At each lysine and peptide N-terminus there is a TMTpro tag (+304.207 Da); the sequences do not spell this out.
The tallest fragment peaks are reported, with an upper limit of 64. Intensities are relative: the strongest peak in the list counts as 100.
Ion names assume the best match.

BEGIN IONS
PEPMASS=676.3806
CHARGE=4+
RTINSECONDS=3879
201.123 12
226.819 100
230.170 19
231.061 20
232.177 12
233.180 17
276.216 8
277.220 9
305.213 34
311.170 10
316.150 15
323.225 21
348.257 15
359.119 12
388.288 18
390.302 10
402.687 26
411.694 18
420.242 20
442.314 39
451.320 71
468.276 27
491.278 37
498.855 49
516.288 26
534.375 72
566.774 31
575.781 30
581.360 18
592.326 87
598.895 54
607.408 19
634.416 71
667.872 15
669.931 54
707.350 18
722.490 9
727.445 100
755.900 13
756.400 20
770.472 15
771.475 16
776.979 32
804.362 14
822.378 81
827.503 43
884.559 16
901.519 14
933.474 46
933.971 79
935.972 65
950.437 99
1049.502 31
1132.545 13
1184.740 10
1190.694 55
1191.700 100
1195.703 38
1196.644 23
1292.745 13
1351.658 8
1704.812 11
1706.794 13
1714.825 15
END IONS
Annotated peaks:
451.32	y1
442.31	y2^2
498.86	y3^2
534.38	y4^2
598.90	y5^2
634.42	y6^2
669.93	y7^2
727.45	y8^2
776.98	y9^2
827.50	y10^2
420.24	b1
491.28	b2
592.33	b3
707.35	b4
822.38	b5
950.44	b6
1049.50	b7
1706.79	b14
804.36	b5-H2O
1132.55	b8-H2O
201.12	VT internal
231.06	N(+0.98)D internal
316.15	TVD internal
359.12	N(+0.98)DQ internal
305.21	cleaved tag
Candidates: {"DATN(+0.98)DQVTVDAAEAIKK": "99%"}
Molecular formula: C98[13C]21H199N23[15N]6O40 | Precursor mass error: -0.8 ppm | Bond coverage: 16 of 16 | Protein match: Isocitrate dehydrogenase [NADP] (icdA, Q6MH39) | Taxon: Bdellovibrio bacteriovorus

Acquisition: The digestion used trypsin. The instrument in this experiment was Orbitrap Fusion Lumos.